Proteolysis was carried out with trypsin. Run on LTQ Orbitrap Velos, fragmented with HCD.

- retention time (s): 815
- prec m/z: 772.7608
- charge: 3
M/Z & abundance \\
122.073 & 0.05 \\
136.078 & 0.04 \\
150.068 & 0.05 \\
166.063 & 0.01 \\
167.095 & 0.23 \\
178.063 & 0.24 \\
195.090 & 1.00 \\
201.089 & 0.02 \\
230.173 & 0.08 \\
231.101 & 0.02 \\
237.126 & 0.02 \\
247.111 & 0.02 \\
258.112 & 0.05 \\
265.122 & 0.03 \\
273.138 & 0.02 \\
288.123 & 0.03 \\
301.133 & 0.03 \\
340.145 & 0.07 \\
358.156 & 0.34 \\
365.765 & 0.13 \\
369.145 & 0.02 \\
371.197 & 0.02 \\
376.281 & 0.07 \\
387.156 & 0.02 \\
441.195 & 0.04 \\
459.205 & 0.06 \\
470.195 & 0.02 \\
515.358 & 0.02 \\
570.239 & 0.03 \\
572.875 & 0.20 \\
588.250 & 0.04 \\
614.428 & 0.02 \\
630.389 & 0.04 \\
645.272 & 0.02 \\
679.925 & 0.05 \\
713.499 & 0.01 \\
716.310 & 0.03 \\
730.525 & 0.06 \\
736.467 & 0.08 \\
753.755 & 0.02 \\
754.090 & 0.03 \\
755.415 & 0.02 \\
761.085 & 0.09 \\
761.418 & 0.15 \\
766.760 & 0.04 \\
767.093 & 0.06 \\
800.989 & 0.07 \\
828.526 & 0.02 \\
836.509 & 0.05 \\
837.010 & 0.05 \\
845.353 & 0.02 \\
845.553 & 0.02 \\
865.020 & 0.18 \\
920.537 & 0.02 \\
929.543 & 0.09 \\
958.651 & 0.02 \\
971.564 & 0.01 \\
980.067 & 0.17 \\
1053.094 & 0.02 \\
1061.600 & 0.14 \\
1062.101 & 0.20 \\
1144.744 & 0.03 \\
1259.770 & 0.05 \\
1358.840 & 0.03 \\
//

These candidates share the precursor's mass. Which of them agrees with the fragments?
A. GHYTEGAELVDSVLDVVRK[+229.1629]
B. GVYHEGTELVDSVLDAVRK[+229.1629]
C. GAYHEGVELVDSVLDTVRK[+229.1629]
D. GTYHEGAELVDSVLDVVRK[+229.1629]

Answer: A

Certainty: 0.99
Peak labels: [(136.078, "imm Y"), (167.095, "a2+"), (195.090, "b2+"), (201.089, "int(AE)"), (230.173, "intact tag"), (231.101, "int(TE)"), (237.126, "int(YT-CO)"), (247.111, "int(YT-H2O)"), (258.112, "int(EGA)"), (265.122, "int(YT)"), (273.138, "int(HY-CO)"), (288.123, "int(TEG)"), (301.133, "int(HY)"), (340.145, "b3-H2O+"), (358.156, "b3+"), (365.765, "y4++"), (371.197, "int(GAEL)"), (376.281, "y1+"), (387.156, "int(EGAE)"), (441.195, "b4-H2O+"), (459.205, "b4+"), (515.358, "y2-NH3+"), (570.239, "b5-H2O+"), (572.875, "y8++"), (588.250, "b5+"), (614.428, "y3-NH3+"), (630.389, "y9++"), (645.272, "b6+"), (679.925, "y10++"), (713.499, "y4-NH3+"), (716.310, "b7+"), (730.525, "y4+"), (736.467, "y11++"), (753.755, "y18+++"), (754.090, "y18+++ M+1"), (766.760, "parent-H2O+++"), (767.093, "parent-NH3+++"), (800.989, "y12++"), (828.526, "y5-NH3+"), (836.509, "y13++"), (837.010, "y13++ M+1"), (845.353, "b8+"), (845.553, "y5+"), (865.020, "y14++"), (920.537, "y15-H2O++"), (929.543, "y15++"), (980.067, "y16++"), (1053.094, "y17-NH3++"), (1061.600, "y17++"), (1062.101, "y17++ M+1"), (1144.744, "y8+"), (1259.770, "y9+"), (1358.840, "y10+")]